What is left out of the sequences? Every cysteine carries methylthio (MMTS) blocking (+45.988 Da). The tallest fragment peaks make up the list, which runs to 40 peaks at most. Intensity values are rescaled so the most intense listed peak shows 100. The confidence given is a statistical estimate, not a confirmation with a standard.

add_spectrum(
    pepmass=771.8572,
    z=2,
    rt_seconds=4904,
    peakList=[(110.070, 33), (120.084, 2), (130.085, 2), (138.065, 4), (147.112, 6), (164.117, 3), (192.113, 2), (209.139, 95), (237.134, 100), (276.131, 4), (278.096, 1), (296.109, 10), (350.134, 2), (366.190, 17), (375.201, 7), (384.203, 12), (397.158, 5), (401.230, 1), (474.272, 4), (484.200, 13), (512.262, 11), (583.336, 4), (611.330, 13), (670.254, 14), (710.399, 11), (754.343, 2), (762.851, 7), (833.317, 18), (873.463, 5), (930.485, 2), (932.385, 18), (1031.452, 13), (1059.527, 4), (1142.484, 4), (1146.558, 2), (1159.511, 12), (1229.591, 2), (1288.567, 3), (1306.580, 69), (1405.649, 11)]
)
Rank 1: HVFQVVYGESTCK
P(correct): 99%
Mods: only the fixed ones
Monoisotopic mass: 1541.7007 Da
Explained intensity: 94%
Organism: Heligmosomoides polygyrus
Observed mass: 1541.700 Da
Stretches of unproven order: none
Identified fragments: immonium H = 110.070, y1-NH3 = 130.085, y1 = 147.112, a2 = 209.139, b2 = 237.134, y2 = 296.109, internal-YGE = 350.134, b3-H2O = 366.190, internal-VFQ = 375.201, b3 = 384.203, y3 = 397.158, internal-VFQV = 474.272, b4 = 512.262, a5 = 583.336, b5 = 611.330, y6 = 670.254, b6 = 710.399, parent-H2O++ = 762.851, y7 = 833.317, b7 = 873.463, b8 = 930.485, y8 = 932.385, y9 = 1031.452, b9 = 1059.527, y10-NH3 = 1142.484, b10 = 1146.558, y10 = 1159.511, b11-H2O = 1229.591, y11-H2O = 1288.567, y11 = 1306.580, y12 = 1405.649

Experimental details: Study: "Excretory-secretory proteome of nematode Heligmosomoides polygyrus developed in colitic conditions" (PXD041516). The sample under study is from Heligmosomoides polygyrus bakeri. L4 larvae collected 6 days post infection, cultured in vitro by sex; excretory-secretory proteins trypsin digested; LC-MS/MS on LTQ Orbitrap Elite (HCD); Mascot search against NCBInr Nematoda. Enzyme: trypsin. Acquisition was done on LTQ Orbitrap Elite.